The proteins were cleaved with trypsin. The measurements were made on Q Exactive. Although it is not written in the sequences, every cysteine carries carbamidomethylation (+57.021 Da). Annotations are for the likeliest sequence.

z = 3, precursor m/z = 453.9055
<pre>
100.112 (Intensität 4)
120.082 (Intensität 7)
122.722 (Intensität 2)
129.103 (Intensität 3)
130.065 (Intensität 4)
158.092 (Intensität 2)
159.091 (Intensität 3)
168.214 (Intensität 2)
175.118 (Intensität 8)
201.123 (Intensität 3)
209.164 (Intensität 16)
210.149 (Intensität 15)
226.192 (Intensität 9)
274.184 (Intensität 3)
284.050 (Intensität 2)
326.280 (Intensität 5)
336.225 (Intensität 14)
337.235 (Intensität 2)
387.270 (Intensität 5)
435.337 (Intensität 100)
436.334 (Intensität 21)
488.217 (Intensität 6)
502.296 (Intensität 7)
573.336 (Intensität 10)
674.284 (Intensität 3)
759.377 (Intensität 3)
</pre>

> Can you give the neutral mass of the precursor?
Evaluating 3 × (m/z − 1.00728) gives 1358.695 Da.

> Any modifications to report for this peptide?
None to report.

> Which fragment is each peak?
  175.118 y1
  274.184 y2
  387.270 y3
  502.296 y4
  573.336 y5
  488.217 b4
  674.284 b5
  158.092 y1-NH3
  159.091 immonium W

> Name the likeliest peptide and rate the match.
  TDRDWLADIVR | near certain, 99%

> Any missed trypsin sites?
Count: 1. Location: after R3.